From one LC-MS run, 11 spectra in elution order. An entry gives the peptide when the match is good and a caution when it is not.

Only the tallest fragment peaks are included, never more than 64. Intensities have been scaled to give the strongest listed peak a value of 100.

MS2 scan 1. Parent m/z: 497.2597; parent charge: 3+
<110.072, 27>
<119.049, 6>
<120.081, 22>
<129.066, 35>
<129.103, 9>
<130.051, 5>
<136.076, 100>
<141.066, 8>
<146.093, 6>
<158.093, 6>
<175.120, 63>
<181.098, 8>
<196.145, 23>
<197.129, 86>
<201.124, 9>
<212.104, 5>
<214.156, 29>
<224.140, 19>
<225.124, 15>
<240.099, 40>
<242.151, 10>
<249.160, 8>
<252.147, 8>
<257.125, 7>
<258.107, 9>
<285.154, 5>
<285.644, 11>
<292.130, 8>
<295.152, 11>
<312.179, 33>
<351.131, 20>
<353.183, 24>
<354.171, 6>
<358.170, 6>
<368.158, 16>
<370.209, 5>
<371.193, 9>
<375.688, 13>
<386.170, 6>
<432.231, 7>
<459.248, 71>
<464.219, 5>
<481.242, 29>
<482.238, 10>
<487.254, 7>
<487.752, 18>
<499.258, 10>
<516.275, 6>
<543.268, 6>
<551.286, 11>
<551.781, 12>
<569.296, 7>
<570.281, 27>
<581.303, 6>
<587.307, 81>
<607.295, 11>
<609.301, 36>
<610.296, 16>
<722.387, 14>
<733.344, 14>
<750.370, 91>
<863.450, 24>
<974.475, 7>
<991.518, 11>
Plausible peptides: {"QLEQQLYQFHR": "99%"}
Assigned peaks:
mz,ion
175.12,y1
312.18,y2
459.25,y3
587.31,y4
750.37,y5
375.69,y5 2+
863.45,y6
432.23,y6 2+
991.52,y7
242.15,b2
371.19,b3
158.09,y1-NH3
295.15,y2-NH3
569.30,y4-H2O
570.28,y4-NH3
285.64,y4-NH3 2+
733.34,y5-NH3
487.75,y7-NH3 2+
551.78,y8-NH3 2+
224.14,b2-H2O
225.12,b2-NH3
353.18,b3-H2O
354.17,b3-NH3
481.24,b4-H2O
609.30,b5-H2O
722.39,b6-H2O
214.16,a2
240.10,internal EQ-H2O
257.13,internal QQ
258.11,internal EQ
292.13,internal YQ
368.16,internal EQQ-H2O
370.21,internal QQL
386.17,internal EQQ
110.07,imm. H
120.08,imm. F
136.08,imm. Y

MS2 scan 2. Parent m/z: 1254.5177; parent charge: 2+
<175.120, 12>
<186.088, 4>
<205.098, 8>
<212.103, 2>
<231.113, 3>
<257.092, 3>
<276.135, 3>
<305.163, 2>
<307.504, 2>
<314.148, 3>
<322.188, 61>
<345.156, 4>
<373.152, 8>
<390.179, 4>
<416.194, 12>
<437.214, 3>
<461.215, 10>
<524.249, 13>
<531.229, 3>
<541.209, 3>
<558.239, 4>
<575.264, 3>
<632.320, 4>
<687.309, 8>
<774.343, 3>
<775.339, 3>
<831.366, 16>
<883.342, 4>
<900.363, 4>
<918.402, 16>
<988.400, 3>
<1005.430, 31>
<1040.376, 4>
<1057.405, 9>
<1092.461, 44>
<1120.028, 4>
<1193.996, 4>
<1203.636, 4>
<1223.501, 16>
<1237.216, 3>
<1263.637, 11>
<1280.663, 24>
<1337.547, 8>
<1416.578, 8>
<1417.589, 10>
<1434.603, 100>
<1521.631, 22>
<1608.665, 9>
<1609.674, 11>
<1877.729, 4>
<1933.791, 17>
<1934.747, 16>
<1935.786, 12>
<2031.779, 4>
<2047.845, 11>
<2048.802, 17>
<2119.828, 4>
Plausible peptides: {"FGANANGN(-17.03)GNSSPNMSSSGSYSDFR": "30%", "FGANANGNGN(-17.03)SSPNMSSSGSYSDFR": "30%", "FGANAN(-17.03)GNGNSSPNMSSSGSYSDFR": "10%"}
The fragments leave the site open.
Assigned peaks, assuming the first:
mz,ion
175.12,y1
322.19,y2
437.21,y3
524.25,y4
687.31,y5
774.34,y6
831.37,y7
918.40,y8
1005.43,y9
1092.46,y10
1223.50,y11
1337.55,y12
1434.60,y13
1521.63,y14
1608.67,y15
205.10,b2
276.14,b3
390.18,b4
461.22,b5
575.26,b6
900.36,b10
1416.58,b15
305.16,y2-NH3
988.40,y9-NH3
373.15,b4-NH3
558.24,b6-NH3
883.34,b10-NH3
1057.41,b12-NH3
186.09,internal AN
212.10,internal PN
314.15,internal GANA
1417.59,b15 13C
1609.67,y15 13C

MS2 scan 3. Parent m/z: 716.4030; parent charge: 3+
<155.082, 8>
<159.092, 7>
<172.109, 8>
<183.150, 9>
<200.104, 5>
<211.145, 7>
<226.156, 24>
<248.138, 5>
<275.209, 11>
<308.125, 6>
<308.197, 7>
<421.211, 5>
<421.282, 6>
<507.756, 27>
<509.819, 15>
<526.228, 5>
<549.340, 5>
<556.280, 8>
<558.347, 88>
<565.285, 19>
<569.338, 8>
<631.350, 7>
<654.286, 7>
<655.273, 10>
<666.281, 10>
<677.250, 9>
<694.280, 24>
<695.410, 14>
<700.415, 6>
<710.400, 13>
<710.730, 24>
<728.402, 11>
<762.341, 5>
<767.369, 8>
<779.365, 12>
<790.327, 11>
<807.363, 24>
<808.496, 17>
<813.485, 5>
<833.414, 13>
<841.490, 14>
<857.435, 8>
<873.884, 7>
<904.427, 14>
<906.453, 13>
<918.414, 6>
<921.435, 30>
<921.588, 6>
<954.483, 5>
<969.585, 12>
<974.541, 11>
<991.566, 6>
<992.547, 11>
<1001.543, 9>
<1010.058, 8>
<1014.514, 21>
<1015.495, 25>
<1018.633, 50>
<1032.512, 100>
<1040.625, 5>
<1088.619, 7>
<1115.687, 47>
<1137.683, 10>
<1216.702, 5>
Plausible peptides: {"QASQQELPKPPILSGYLKK and a sodium ion in place of a proton (+21.982 Da), position not fixed by the fragments": "90%"}
Assigned peaks:
mz,ion
275.21,y2
695.41,y6
808.50,y7
921.59,y8
1018.63,y9
509.82,y9 2+
1115.69,y10
558.35,y10 2+
200.10,b2
694.28,b6
807.36,b7
1032.51,b9
565.29,b10 2+
549.34,y10-H2O 2+
526.23,b5-NH3
677.25,b6-NH3
1015.50,b9-NH3
507.76,b9-H2O 2+
556.28,b10-H2O 2+
172.11,a2
666.28,a6
779.37,a7
710.40,precursor-H2O 3+
710.73,precursor-NH3 3+
183.15,internal LP-CO
211.15,internal LP
226.16,internal PK
308.13,internal SGY
308.20,internal PPI
421.21,internal LSGY
421.28,internal PPIL
631.35,internal PILSGY

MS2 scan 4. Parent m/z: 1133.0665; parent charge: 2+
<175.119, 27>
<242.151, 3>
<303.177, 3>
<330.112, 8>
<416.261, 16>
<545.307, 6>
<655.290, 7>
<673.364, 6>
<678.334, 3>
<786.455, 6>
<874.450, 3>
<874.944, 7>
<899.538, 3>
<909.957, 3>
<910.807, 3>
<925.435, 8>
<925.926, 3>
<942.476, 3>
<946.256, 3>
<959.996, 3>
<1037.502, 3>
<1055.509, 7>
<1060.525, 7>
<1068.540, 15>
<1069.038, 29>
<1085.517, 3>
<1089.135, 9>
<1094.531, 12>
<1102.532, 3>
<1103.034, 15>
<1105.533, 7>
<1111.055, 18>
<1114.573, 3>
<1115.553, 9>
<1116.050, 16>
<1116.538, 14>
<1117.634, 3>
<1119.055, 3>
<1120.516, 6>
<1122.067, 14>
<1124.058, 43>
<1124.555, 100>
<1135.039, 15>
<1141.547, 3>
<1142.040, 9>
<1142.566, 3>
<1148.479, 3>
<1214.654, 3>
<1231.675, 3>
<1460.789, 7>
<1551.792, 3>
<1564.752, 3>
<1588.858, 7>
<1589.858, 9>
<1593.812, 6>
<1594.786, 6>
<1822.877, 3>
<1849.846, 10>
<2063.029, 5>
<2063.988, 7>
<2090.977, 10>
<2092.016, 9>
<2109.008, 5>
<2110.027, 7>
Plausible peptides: no peptide assigned

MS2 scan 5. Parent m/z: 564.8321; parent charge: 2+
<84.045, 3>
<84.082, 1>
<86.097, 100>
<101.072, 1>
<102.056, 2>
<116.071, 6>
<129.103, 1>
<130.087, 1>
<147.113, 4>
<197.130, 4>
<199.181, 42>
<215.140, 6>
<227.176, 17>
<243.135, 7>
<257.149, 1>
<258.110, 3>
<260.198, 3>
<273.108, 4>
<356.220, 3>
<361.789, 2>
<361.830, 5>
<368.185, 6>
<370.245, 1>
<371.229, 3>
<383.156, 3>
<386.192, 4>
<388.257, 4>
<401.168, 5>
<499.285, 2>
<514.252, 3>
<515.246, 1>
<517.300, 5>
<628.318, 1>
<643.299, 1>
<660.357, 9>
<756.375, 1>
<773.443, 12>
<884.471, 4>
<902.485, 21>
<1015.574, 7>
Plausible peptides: {"ILELE(+14.02)EQLK": "90%"}
Assigned peaks:
mz,ion
147.11,y1
260.20,y2
388.26,y3
517.30,y4
660.36,y5
773.44,y6
902.49,y7
1015.57,y8
227.18,b2
356.22,b3
129.10,y1-H2O
130.09,y1-NH3
370.25,y3-H2O
371.23,y3-NH3
499.29,y4-H2O
884.47,y7-H2O
199.18,a2
215.14,internal LE-CO
243.14,internal LE
257.15,internal LE(+14.02)
258.11,internal EQ
273.11,internal E(+14.02)E
368.19,internal ELE(+14.02)-H2O
383.16,internal E(+14.02)EQ-H2O
386.19,internal ELE(+14.02)
401.17,internal E(+14.02)EQ
514.25,internal LE(+14.02)EQ
84.05,imm. E-H2O
84.08,imm. K-NH3
86.10,imm. L/I
101.07,imm. Q
102.06,imm. E

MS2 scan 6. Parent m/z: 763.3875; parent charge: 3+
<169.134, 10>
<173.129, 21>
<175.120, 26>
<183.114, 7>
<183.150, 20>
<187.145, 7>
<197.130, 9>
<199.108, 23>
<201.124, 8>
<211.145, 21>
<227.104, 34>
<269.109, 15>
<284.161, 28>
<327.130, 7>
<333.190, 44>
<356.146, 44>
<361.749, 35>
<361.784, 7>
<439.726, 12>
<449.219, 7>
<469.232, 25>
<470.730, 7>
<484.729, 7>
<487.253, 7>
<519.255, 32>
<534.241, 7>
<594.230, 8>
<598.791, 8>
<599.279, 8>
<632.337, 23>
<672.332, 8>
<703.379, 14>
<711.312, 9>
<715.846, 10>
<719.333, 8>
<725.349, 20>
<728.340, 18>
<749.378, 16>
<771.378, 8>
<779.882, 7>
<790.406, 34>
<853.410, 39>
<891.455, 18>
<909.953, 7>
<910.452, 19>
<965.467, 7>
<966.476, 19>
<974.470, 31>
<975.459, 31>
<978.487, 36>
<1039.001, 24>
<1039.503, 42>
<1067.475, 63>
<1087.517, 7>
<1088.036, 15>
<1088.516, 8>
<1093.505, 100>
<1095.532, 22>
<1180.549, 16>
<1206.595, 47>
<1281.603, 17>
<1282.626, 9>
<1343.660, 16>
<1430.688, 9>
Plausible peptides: {"LPEEIFQSHLDSTSAIADSAR at M+1": "99%"}
Assigned peaks:
mz,ion
175.12,y1
333.19,y3
519.26,y5
632.34,y6
703.38,y7
790.41,y8
891.46,y9
978.49,y10
1093.51,y11
1206.60,y12
1343.66,y13
672.33,y13 2+
1430.69,y14
715.85,y14 2+
779.88,y15 2+
853.41,y16 2+
909.95,y17 2+
974.47,y18 2+
1039.00,y19 2+
1087.52,y20 2+
725.35,y20 3+
211.15,b2
469.23,b4
749.38,b13 2+
965.47,y18-H2O 2+
183.15,a2
199.11,internal PE-CO
227.10,internal PE
356.15,internal PEE
910.45,y17 2+ 13C
1039.50,y19 2+ 13C

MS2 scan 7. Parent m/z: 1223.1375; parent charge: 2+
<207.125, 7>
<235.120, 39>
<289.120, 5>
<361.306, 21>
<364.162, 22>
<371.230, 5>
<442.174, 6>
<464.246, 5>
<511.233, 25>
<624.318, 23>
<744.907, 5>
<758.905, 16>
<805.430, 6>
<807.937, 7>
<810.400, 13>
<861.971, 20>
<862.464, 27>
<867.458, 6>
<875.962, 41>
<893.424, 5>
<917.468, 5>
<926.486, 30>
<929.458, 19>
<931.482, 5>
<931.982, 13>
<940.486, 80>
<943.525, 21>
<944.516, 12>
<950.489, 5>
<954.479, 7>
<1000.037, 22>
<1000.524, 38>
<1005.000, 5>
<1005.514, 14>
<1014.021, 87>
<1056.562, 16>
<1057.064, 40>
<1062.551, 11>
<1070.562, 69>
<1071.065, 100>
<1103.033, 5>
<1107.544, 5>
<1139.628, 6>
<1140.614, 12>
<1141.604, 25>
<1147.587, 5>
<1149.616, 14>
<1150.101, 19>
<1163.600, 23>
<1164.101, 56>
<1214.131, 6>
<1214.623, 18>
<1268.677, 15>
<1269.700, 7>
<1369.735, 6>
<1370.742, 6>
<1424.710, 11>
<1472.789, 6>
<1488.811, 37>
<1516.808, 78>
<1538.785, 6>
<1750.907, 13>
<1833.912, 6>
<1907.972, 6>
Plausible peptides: {"IKELESSRPVETFPHEFLWT": "98%"}
Assigned peaks:
mz,ion
929.46,y7
371.23,b3
943.53,b8
1268.68,b11
1369.74,b12
1516.81,b13
758.91,b13 2+
1750.91,b15
875.96,b15 2+
940.49,b16 2+
1014.02,b17 2+
1070.56,b18 2+
1163.60,b19 2+
867.46,b15-NH3 2+
931.48,b16-H2O 2+
1005.51,b17-NH3 2+
1488.81,a13
1214.13,precursor-H2O 2+
1214.62,precursor-NH3 2+
207.13,internal PH-CO
235.12,internal PH
364.16,internal PHE
511.23,internal FPHE
624.32,internal PHEFL
810.40,internal PHEFLW
1071.07,b18 2+ 13C
1164.10,b19 2+ 13C
1370.74,b12 13C

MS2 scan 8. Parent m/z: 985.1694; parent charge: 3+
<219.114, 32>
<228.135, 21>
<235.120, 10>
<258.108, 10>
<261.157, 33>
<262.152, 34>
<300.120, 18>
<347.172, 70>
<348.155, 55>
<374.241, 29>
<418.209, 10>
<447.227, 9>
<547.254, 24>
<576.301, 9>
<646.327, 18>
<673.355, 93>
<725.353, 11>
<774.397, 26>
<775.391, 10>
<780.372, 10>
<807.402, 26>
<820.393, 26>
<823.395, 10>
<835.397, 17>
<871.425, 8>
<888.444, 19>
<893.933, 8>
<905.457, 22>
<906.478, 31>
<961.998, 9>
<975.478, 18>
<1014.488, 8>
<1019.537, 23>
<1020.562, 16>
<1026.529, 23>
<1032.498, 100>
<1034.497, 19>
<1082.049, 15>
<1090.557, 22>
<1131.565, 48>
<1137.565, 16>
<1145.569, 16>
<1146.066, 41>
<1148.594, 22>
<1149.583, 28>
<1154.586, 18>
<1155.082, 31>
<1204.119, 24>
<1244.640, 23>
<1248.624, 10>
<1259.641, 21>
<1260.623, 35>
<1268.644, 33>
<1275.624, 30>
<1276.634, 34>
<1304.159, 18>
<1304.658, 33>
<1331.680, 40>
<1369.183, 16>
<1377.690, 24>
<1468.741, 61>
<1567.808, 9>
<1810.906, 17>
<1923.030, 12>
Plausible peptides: {"AQFAEVQEQLNQVHSLVGSNTPSDLNK": "75%"}
Assigned peaks:
mz,ion
261.16,y2
374.24,y3
576.30,y5
673.36,y6
774.40,y7
888.44,y8
975.48,y9
1032.50,y10
1131.57,y11
1244.64,y12
1331.68,y13
1468.74,y14
1567.81,y15
905.46,y17 2+
962.00,y18 2+
1154.59,y21 2+
1204.12,y22 2+
1268.64,y23 2+
1304.16,y24 2+
1377.69,y25 2+
347.17,b3
418.21,b4
547.25,b5
646.33,b6
1090.56,b20 2+
871.43,y8-NH3
1014.49,y10-H2O
775.39,y15-H2O 2+
1082.05,y20-NH3 2+
1145.57,y21-H2O 2+
1146.07,y21-NH3 2+
1259.64,y23-H2O 2+
1369.18,y25-NH3 2+
219.11,internal FA
228.14,internal VQ
258.11,internal QE
300.12,internal PSD
348.16,internal FAE
447.23,internal FAEV
1155.08,y21 2+ 13C
1304.66,y24 2+ 13C

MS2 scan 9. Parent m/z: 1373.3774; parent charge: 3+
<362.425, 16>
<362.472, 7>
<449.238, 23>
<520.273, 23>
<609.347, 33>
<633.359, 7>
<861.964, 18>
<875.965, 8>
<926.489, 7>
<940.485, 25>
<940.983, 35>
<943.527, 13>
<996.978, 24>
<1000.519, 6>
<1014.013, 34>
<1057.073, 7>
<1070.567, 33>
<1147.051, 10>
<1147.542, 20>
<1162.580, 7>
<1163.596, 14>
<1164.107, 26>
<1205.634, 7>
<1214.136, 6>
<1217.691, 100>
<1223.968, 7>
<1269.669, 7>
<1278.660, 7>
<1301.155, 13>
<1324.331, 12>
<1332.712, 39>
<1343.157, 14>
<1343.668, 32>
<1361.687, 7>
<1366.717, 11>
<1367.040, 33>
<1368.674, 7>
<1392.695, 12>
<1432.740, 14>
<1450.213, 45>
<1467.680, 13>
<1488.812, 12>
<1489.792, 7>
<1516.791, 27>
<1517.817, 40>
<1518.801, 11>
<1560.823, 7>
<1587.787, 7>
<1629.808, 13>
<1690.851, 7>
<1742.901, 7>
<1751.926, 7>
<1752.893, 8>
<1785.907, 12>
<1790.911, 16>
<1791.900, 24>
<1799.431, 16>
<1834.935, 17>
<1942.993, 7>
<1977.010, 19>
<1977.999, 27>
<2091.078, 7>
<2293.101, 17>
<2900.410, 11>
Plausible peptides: {"IKELESSRPVETFPHEFLWTEEVN(+0.98)SRDLLIASQSK at M+2": "90%"}
Assigned peaks:
mz,ion
449.24,y4
520.27,y5
633.36,y6
1217.69,y11
609.35,y11 2+
1332.71,y12
1560.82,y14
1790.91,y16
1977.01,y17
943.53,b8
1516.79,b13
875.97,b15 2+
940.49,b16 2+
1014.01,b17 2+
1070.57,b18 2+
1163.60,b19 2+
1214.14,b20 2+
1278.66,b21 2+
1343.16,b22 2+
1392.70,b23 2+
1450.21,b24 2+
926.49,b8-NH3
1488.81,a13
1366.72,precursor-H2O 3+
1367.04,precursor-NH3 3+
940.98,b16 2+ 13C
1164.11,b19 2+ 13C
1343.67,b22 2+ 13C
1791.90,y16 13C
1978.00,y17 13C

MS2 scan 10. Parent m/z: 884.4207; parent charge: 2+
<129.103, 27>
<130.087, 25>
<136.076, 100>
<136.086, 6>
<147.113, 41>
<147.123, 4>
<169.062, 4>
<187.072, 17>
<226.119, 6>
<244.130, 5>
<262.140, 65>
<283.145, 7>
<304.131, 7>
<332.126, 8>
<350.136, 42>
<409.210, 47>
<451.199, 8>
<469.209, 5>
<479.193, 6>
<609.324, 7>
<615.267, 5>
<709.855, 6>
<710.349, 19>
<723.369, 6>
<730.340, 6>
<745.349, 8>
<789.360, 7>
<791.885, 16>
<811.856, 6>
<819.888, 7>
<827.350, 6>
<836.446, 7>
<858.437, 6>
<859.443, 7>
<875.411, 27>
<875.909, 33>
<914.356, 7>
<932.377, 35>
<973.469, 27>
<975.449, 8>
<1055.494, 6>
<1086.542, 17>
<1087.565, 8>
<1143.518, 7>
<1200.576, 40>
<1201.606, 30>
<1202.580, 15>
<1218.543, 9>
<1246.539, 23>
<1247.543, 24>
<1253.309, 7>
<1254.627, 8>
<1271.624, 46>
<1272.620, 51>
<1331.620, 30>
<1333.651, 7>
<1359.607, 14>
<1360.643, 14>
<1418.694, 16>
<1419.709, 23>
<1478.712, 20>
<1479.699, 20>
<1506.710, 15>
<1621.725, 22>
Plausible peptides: {"EGYFANIDINSLFDK, carrying a sodium ion in place of a proton (+21.982 Da) at an undetermined site": "90%"}
Assigned peaks:
mz,ion
147.11,y1
262.14,y2
409.21,y3
609.32,y5
723.37,y6
836.45,y7
973.47,y8
1086.54,y9
1200.58,y10
1271.62,y11
1418.69,y12
709.86,y12 2+
819.89,y14 2+
187.07,b2
350.14,b3
932.38,b8
1246.54,b11
1359.61,b12
1506.71,b13
1621.73,b14
129.10,y1-H2O
130.09,y1-NH3
244.13,y2-H2O
169.06,b2-H2O
332.13,b3-H2O
479.19,b4-H2O
914.36,b8-H2O
1218.54,a11
1331.62,a12
875.41,precursor-H2O 2+
875.91,precursor-NH3 2+
136.08,imm. Y
1247.54,b11 13C
1272.62,y11 13C
1419.71,y12 13C

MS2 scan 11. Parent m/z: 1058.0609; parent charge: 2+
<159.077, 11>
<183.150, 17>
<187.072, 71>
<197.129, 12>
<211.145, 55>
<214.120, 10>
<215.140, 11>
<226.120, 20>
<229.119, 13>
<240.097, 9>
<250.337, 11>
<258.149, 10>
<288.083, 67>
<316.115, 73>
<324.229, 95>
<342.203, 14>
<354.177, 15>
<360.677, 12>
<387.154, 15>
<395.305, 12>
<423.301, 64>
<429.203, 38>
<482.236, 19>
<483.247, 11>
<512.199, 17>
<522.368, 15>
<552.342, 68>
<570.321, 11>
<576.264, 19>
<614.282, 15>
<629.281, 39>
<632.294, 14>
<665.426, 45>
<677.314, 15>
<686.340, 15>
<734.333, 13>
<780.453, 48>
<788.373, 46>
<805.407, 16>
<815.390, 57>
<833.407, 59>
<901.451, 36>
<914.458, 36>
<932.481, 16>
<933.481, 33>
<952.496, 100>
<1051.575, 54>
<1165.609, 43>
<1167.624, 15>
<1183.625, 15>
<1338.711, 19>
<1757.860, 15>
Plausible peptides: {"GEELFTGVVPILVELDGDVN": "90%"}
Assigned peaks:
mz,ion
632.29,y6
1183.63,y11
187.07,b2
316.12,b3
429.20,b4
576.26,b5
677.31,b6
734.33,b7
833.41,b8
932.48,b9
214.12,y2-H2O
387.15,y4-NH3
614.28,y6-H2O
1165.61,y11-H2O
815.39,b8-H2O
914.46,b9-H2O
159.08,a2
805.41,a8
288.08,internal DGD
324.23,internal PIL
342.20,internal LVE
423.30,internal VPIL
552.34,internal PILVE
665.43,internal PILVEL

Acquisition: Organism of origin: Dictyostelium discoideum. The study identifies the PripA-TbcrA complex acting as a Rab GAP cascade during macropinosome maturation in Dictyostelium. Proteins bound to PripA-GFP were pulled down with anti-GFP beads, separated by SDS-PAGE, and each lane was cut into three slices for LC-MS/MS. Anti-GFP immunoprecipitation from cell lysates, SDS-PAGE, lane cut into three slices, in-gel trypsin digestion; Easy-nLC1000 C18 120 min gradient, Q Exactive top-15 DDA HCD. Proteins were subjected to digestion with trypsin. MS/MS on Q Exactive, fragmentation by HCD.